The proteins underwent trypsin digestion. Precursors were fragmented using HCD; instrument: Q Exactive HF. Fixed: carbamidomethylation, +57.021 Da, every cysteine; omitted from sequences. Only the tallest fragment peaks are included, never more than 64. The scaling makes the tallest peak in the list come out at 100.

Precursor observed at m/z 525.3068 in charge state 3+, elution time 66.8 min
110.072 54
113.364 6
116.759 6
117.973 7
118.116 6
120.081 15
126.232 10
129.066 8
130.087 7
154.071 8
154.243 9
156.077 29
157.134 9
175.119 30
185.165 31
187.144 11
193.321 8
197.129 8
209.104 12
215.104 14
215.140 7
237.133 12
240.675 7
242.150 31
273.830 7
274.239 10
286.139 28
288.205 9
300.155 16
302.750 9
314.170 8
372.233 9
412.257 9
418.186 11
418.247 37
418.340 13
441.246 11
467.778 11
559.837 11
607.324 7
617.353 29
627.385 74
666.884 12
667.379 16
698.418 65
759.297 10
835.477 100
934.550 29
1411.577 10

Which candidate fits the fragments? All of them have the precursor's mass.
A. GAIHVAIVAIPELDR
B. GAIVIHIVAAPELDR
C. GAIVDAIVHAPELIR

Which one? C, GAIVDAIVHAPELIR. Compare the matched b and y ions: 4 for A, 5 for B and 13 for C.

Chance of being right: 0.99
Annotated peaks:
110.072 Imm-H
129.066 b2
175.119 y1
209.104 internal HA
215.104 internal VD
237.133 internal VH
242.150 b3
286.139 internal VDA
288.205 y2
300.155 internal DAI
418.247 y7^2
467.778 y8^2
559.837 y10^2
617.353 y11^2
627.385 y5
666.884 y12^2
698.418 y6
835.477 y7
934.550 y8